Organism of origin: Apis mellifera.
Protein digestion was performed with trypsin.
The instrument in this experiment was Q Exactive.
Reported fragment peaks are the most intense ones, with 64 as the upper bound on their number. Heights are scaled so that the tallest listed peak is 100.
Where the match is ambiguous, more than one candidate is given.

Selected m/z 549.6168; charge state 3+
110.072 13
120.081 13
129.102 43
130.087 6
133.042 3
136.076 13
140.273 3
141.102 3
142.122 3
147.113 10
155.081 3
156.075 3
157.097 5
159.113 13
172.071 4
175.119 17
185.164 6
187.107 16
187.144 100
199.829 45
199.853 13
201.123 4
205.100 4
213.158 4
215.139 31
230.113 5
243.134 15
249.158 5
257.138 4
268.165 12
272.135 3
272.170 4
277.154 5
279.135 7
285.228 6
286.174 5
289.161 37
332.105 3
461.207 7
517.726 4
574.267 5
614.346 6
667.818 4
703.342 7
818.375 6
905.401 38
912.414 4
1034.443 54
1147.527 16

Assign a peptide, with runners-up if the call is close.
1. TIVSVIESDNKGDNR (confidence 0.99)

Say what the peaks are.
VS-CO internal at 159.113, y1 at 175.119, IV-CO internal at 185.164, VS internal at 187.107, a2 at 187.144, IV internal at 213.158, b2 at 215.139, IE internal at 243.134, VSV-H2O internal at 268.165, y2-NH3 at 272.135, VSV internal at 286.174, y2 at 289.161, ESD internal at 332.105, y4 at 461.207, y9²⁺ at 517.726, y10²⁺ at 574.267, y6 at 703.342, y7 at 818.375, y8 at 905.401, y9 at 1034.443, y10 at 1147.527